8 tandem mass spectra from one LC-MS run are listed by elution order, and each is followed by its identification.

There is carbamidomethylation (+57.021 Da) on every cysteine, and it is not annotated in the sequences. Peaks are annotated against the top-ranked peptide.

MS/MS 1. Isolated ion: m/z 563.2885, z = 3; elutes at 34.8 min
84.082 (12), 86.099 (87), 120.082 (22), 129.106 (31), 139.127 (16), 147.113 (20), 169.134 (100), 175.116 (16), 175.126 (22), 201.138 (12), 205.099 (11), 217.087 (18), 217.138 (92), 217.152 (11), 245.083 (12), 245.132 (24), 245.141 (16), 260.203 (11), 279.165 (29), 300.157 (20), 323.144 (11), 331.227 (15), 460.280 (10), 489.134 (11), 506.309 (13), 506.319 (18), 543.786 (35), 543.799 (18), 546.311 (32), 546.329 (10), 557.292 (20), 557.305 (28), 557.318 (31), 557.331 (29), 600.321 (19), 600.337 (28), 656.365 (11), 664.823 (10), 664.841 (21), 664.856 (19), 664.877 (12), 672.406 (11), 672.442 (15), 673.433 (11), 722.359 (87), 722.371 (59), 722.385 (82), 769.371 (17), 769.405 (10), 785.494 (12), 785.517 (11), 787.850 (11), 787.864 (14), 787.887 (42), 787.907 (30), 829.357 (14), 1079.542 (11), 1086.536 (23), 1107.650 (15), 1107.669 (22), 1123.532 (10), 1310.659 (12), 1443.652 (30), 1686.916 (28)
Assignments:
  175.12 y_1+ +R
  557.32 y_4+ +PER
  279.17 y_4++
  769.41 y_6+ +PD
  543.79 y_9++ +GFL
  600.34 y_10++ +L
  664.86 y_11++ +E
  722.36 y_12++ +D
  787.89 y_13++ +M
  245.13 b_2+ +LM
  1310.66 y_11-H2O+
  217.14 a_2+
  557.29 parent-H2O+++
  300.16 int(ELG)
  86.10 Imm-L/I
  120.08 Imm-F
Hits:
  LMDELGFLPDPERR	0.99
Formula: C74H118N20O23S
Theoretical neutral mass: 1686.8399 Da
Precursor error: +2.2 ppm
Bonds covered: 8 of 13
Order not shown by the fragments: G6-L8, P9-D10, P11-R13

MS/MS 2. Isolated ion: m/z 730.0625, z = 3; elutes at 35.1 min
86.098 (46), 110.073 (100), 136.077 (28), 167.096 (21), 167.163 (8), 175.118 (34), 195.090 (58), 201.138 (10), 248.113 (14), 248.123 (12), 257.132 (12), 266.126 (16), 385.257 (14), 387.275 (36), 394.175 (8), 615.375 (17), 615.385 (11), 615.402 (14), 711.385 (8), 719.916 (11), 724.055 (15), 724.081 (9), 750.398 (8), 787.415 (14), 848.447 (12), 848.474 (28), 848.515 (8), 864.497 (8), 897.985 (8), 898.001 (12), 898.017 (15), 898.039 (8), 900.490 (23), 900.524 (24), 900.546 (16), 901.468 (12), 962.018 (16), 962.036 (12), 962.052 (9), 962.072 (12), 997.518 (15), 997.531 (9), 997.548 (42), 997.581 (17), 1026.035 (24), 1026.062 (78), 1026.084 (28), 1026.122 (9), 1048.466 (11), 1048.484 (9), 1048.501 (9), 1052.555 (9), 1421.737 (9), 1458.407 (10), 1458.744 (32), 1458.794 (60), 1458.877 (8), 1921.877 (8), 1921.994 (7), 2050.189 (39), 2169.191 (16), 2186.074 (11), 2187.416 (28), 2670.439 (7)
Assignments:
  175.12 y_1+ +R
  387.28 y_3+ +VL
  615.39 y_5+ +LD
  900.52 y_8+ +GLD
  719.92 y_13++
  848.47 y_16++ +SGI
  898.00 y_17++ +V
  962.04 y_18++ +Q
  997.55 y_19++ +A
  1026.06 y_20++ +G
  195.09 b_2+ +HG
  266.13 b_3+ +A
  750.40 b_8+
  1458.79 b_15+
  787.42 b_16++ +D
  901.47 b_18++ +LD
  997.53 y_9-H2O+
  711.39 y_13-NH3++
  248.11 b_3-H2O+
  167.10 a_2+
  724.06 parent-H2O+++
  86.10 Imm-L/I
  110.07 Imm-H
Hits:
  HGAQVSGIPLRGDGLDLDVLR	0.99
Formula: C94H158N30O30
Theoretical neutral mass: 2187.1760 Da
Precursor error: -4.7 ppm
Bonds covered: 11 of 20
Taxon: Streptomyces globisporus
Order not shown by the fragments: S6-I8, P9-D13, G14-L15, L17-D18, V19-L20

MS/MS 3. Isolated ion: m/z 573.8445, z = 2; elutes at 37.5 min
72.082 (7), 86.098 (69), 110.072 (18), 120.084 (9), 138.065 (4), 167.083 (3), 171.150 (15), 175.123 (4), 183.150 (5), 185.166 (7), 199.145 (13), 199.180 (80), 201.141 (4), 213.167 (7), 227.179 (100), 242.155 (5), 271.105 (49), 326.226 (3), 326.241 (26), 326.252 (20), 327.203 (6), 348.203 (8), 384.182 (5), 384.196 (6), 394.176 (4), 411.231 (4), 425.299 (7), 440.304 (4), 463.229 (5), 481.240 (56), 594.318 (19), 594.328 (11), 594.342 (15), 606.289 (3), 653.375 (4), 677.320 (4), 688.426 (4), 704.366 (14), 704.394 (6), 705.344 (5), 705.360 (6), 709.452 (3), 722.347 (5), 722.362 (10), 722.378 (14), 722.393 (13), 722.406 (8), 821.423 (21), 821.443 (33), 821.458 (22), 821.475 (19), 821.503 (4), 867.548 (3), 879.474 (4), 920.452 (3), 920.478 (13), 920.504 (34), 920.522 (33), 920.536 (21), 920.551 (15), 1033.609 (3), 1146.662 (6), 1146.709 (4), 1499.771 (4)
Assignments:
  271.11 y_2+ +HD
  384.18 y_3+ +L
  481.24 y_4+ +P
  594.33 y_5+ +L
  722.38 y_6+ +Q
  821.46 y_7+ +V
  411.23 y_7++
  920.52 y_8+ +V
  1033.61 y_9+ +L
  227.18 b_2+ +LL
  326.24 b_3+ +V
  463.23 y_4-H2O+
  704.37 y_6-H2O+
  705.36 y_6-NH3+
  199.18 a_2+
  171.15 int(VV-CO)
  199.15 int(VV)
  327.20 int(VVQ)
  348.20 int(PLH)
  72.08 Imm-V
  86.10 Imm-L/I
  110.07 Imm-H
Hits:
  LLVVQLPLHD	0.99
Formula: C54H91N13O14
Theoretical neutral mass: 1145.6808 Da
Precursor error: -5.6 ppm
Bonds covered: 8 of 9
Order not shown by the fragments: H9-D10

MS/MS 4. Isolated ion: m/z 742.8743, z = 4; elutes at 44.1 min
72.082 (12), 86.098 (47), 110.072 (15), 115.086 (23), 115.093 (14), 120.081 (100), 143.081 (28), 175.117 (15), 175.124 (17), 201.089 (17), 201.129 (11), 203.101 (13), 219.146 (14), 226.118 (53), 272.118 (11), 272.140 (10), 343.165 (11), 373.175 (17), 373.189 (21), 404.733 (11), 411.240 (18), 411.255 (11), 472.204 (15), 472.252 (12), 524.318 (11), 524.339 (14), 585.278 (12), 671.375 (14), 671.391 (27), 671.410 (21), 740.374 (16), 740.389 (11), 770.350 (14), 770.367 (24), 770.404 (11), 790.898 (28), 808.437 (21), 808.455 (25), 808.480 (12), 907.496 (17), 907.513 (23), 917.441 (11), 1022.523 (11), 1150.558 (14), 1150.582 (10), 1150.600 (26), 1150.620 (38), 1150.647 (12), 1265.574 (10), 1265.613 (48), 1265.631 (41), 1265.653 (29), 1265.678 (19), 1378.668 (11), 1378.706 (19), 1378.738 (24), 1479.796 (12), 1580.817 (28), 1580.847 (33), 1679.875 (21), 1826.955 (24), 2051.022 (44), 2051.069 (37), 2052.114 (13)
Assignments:
  175.12 y_1+ +R
  411.24 y_3+ +HV
  524.34 y_4+ +L
  671.39 y_5+ +F
  808.46 y_6+ +H
  404.73 y_6++
  907.51 y_7+ +V
  1150.62 y_10+ +GAD
  1265.63 y_11+ +D
  1378.74 y_12+ +I
  1479.80 y_13+ +T
  740.39 y_13++
  1580.82 y_14+ +T
  790.90 y_14++
  1679.88 y_15+ +V
  1826.96 y_16+ +F
  143.08 b_2+ +AA
  343.17 b_4+ +EA
  472.20 b_5+ +E
  585.28 b_6+ +L
  770.37 b_8+ +NA
  917.44 b_9+ +F
  115.09 a_2+
  201.09 int(AE)
  203.10 int(TT)
  226.12 int(PQ)
  373.19 int(FPQ)
  472.25 int(PQFV)
  72.08 Imm-V
  86.10 Imm-L/I
  110.07 Imm-H
  120.08 Imm-F
Hits:
  AAEAELNAFPQFVTTIDGADVHFLHVR	0.99
Formula: C135H202N36O40
Theoretical neutral mass: 2967.4879 Da
Precursor error: -6.7 ppm
Bonds covered: 19 of 26
Taxon: Streptomyces globisporus
Order not shown by the fragments: E3-A4, N7-A8, P10-Q11, G18-D20, H25-V26

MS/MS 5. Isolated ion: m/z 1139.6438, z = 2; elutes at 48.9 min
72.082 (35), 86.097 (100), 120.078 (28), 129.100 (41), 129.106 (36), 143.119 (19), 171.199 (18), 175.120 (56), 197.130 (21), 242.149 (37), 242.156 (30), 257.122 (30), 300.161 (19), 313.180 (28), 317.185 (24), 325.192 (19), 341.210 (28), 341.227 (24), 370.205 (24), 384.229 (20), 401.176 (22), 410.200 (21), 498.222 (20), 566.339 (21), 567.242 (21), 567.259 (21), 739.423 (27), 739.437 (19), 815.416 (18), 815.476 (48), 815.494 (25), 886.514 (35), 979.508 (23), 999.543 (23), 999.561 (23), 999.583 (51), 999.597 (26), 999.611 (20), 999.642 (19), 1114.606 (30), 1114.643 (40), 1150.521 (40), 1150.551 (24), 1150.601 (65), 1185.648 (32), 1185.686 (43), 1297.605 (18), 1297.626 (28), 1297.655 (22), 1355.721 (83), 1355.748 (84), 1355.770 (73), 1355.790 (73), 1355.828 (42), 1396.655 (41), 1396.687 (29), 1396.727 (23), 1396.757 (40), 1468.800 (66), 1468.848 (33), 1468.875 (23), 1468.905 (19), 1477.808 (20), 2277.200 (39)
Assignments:
  175.12 y_1+ +R
  815.48 y_9+
  886.51 y_10+ +A
  999.60 y_11+ +L
  1114.61 y_12+ +D
  1185.65 y_13+ +A
  1355.77 y_15+ +GL
  1468.85 y_16+ +L
  242.15 b_2+ +LQ
  370.21 b_4+ +AG
  739.42 b_8+
  300.16 y_3-NH3+
  86.10 Imm-L/I
Hits:
  LQAGLGQAALGLADLAGGASILAAR	0.90
Formula: C99H172N30O31
Theoretical neutral mass: 2277.2805 Da
Precursor error: -3.3 ppm
Bonds covered: 11 of 24
Taxon: Streptomyces globisporus
Order not shown by the fragments: L1-Q2, A3-G4, L5-A8, G11-L12, G17-A24

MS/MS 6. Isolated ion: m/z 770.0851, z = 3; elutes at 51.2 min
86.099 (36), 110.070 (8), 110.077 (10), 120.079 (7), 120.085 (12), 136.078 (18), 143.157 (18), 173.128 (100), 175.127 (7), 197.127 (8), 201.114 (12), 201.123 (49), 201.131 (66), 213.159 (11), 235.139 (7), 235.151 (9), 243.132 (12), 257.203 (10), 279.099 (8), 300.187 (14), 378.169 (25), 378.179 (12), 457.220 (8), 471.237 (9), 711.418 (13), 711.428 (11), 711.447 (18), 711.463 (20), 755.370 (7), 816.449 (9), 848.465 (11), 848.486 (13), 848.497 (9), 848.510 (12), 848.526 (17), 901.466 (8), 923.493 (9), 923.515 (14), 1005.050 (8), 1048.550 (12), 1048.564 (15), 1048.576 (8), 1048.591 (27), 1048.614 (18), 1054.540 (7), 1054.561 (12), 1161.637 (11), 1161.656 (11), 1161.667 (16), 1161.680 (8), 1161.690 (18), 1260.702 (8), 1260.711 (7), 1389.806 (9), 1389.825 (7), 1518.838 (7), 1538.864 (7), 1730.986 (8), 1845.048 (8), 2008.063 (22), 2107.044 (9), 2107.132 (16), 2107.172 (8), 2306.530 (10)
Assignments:
  711.45 y_6+
  848.51 y_7+ +H
  1048.59 y_9+ +AE
  1161.68 y_10+ +I
  1389.81 y_12+ +EV
  1518.84 y_13+ +E
  816.45 y_14++ +L
  1730.99 y_15+ +V
  923.52 y_16++ +D
  1005.05 y_17++ +Y
  1054.56 y_18++ +V
  201.12 b_2+ +TV
  300.19 b_3+ +V
  901.47 b_8-H2O+
  173.13 a_2+
  378.17 int(VYD)
  86.10 Imm-L/I
  110.07 Imm-H
  136.08 Imm-Y
Hits:
  TVVYDVLEEVIAEHPVLLNR	0.99
Formula: C105H170N26O32
Theoretical neutral mass: 2307.2474 Da
Precursor error: -6.0 ppm
Bonds covered: 11 of 19
Taxon: Streptomyces globisporus
Order not shown by the fragments: T1-V2, E9-V10, A12-E13, P15-R20

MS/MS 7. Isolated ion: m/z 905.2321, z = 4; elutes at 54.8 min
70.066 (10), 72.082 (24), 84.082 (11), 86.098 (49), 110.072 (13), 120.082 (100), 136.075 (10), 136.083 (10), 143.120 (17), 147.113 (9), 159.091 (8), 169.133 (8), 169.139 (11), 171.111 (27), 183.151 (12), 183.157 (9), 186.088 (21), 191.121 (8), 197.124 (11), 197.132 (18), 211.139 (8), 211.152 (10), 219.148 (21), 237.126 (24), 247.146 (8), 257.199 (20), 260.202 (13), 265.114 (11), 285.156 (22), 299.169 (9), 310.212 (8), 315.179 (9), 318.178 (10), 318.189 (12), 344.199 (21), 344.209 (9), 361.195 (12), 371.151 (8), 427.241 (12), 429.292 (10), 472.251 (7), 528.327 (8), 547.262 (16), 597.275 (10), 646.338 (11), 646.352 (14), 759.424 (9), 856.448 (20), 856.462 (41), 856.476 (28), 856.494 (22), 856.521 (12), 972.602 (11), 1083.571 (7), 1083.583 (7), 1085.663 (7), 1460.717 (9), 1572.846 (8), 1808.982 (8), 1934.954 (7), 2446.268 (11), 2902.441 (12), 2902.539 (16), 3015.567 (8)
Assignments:
  147.11 y_1+ +K
  260.20 y_2+ +I
  547.26 y_5+ +GDD
  646.34 y_6+ +V
  759.42 y_7+ +I
  856.48 y_8+ +P
  1083.58 y_11+ +AGV
  171.11 b_2+ +VA
  318.18 b_3+ +F
  143.12 a_2+
  285.16 int(VNA)
  299.17 int(NAL)
  310.21 int(LPV)
  70.07 Imm-P
  72.08 Imm-V
  86.10 Imm-L/I
  120.08 Imm-F
  159.09 Imm-W
Hits:
  VAFVNALPVFIAGTKEWADKFTEAGVPIVGDDIK	0.90
Formula: C170H261N39O48
Theoretical neutral mass: 3616.9181 Da
Precursor error: -5.2 ppm
Bonds covered: 9 of 33
Order not shown by the fragments: V1-A2, V4-E23, A24-V26, G30-D32

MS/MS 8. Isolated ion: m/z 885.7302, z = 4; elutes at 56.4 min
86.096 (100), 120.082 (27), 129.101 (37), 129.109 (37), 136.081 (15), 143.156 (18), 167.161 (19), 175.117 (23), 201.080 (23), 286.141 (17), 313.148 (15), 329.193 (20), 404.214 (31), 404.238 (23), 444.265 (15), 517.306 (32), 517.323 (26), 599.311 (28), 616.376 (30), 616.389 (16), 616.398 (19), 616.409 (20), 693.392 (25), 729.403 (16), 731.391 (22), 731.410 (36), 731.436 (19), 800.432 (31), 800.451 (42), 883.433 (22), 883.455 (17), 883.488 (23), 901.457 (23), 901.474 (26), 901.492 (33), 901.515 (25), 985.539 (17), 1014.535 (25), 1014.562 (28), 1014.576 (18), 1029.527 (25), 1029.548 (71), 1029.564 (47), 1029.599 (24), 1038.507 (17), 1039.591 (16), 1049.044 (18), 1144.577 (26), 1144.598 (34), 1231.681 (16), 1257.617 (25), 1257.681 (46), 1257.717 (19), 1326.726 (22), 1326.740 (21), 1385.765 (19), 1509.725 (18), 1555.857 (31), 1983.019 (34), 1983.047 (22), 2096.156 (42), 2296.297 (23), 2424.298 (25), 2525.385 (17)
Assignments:
  175.12 y_1+ +R
  517.31 y_5+
  616.38 y_6+ +V
  731.41 y_7+ +D
  901.52 y_9+ +GL
  1029.56 y_11+ +GA
  1144.60 y_12+ +D
  1257.68 y_13+ +L
  1385.77 y_14+ +K
  693.39 y_14++
  1555.86 y_16+ +GL
  444.27 b_4+
  729.40 b_7+ +GDI
  800.43 b_8+ +A
  901.47 b_9+ +T
  1014.56 b_10+ +L
  329.19 y_3-H2O+
  883.49 y_9-H2O+
  883.46 b_9-H2O+
  1326.73 b_14-H2O+
  286.14 int(LGD)
  86.10 Imm-L/I
Hits:
  KAMLGDIATLTGATVIAEEVGLKLDGAGLDVLGTAR	0.90
Formula: C154H267N41O51S
Theoretical neutral mass: 3538.9280 Da
Precursor error: -10.3 ppm
Bonds covered: 15 of 35
Taxon: Streptomyces globisporus
Order not shown by the fragments: K1-L4, G5-I7, T11-V20, G21-L22, G26-A27, G28-L29, L32-A35

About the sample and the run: The specimen is from Streptomyces globisporus. Sample conditions: material: mycelium; setting: rhizosphere isolate of wild medicinal plants; medium: ISP-4 broth; time: 3 days growth; extract: intracellular proteins, tryptic digest. Proteolysis was carried out with trypsin. Acquired on TripleTOF 5600.